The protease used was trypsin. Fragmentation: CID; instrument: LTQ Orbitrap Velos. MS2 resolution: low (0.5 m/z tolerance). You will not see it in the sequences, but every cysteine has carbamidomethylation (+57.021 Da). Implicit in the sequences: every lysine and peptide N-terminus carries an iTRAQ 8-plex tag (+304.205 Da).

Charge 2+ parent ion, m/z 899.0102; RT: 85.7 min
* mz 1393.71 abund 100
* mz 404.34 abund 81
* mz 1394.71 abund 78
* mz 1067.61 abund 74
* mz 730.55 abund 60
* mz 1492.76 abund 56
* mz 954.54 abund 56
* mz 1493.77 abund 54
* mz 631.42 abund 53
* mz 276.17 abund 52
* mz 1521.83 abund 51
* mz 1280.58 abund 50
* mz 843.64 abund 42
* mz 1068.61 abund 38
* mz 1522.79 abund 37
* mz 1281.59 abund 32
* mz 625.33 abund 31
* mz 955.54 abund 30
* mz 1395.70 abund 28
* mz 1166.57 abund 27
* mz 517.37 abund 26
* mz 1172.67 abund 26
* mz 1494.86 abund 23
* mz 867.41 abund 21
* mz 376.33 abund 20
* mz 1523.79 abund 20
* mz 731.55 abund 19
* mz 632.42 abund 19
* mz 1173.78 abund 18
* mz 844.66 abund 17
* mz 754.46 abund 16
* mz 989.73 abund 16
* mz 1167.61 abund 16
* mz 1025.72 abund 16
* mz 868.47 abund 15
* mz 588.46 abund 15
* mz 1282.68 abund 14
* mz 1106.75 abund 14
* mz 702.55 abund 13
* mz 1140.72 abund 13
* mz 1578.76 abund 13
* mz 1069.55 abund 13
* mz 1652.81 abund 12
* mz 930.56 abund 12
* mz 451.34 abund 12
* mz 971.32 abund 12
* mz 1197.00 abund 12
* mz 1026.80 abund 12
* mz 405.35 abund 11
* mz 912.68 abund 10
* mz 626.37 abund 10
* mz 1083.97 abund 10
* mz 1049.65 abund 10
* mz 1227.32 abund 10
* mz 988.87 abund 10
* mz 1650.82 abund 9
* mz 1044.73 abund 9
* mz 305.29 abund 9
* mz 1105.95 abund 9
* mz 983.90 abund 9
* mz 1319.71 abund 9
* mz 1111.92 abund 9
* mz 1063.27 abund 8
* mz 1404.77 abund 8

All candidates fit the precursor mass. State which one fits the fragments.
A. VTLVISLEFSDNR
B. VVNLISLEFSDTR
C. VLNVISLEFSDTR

C

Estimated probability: 0.90
Assignments:
- 1393.71: y12
- 404.34: b1
- 1394.71: y12 isotope
- 1067.61: y9
- 730.55: b4
- 954.54: y8
- 631.42: b3
- 276.17: y2
- 1521.83: b11
- 1280.58: y11
- 843.64: b5
- 1068.61: y9 isotope
- 1522.79: b11 isotope
- 1281.59: y11 isotope
- 625.33: y5
- 955.54: y8 isotope
- 1166.57: y10
- 517.37: b2
- 1172.67: b8
- 867.41: y7
- 376.33: a1
- 731.55: b4 isotope
- 632.42: b3 isotope
- 1173.78: b8 isotope
- 844.66: b5 isotope
- 754.46: y6
- 1167.61: y10 isotope
- 1025.72: b7-H2O
- 868.47: y7 isotope
- 702.55: a4
- 930.56: b6
- 1026.80: b7-H2O isotope
- 405.35: b1 isotope
- 912.68: b6-H2O
- 626.37: y5 isotope
- 1319.71: b9